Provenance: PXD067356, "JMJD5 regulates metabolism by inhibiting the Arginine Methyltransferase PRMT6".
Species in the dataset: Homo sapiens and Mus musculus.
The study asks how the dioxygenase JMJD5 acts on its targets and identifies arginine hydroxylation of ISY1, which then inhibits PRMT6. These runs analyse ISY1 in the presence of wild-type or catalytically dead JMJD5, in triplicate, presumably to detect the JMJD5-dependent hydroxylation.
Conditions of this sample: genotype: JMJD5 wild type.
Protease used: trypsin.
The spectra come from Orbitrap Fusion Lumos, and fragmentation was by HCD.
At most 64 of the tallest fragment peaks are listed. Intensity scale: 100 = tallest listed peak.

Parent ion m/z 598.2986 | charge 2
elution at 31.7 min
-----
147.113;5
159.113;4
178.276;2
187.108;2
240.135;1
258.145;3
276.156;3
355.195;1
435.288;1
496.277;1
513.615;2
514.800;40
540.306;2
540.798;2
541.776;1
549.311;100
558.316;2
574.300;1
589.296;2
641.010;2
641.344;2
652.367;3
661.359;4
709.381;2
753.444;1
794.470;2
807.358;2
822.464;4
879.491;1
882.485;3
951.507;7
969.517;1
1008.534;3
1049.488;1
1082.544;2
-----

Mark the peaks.
parent-H3PO4++ 549.311
y8++ 514.800
b8-H3PO4+ 951.507
y1+ 147.113
b7-H3PO4+ 822.464
y2-H2O+ 258.145
y2+ 276.156
b6-H3PO4+ 709.381
parent-H2O++ 589.296
b6+ 807.358
b8+ 1049.488
PRLLC(cam)I internal 753.444
b6-H3PO4++ 355.195

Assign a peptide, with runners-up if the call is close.
S(ph)PRLLC(cam)IEK (confidence 0.98)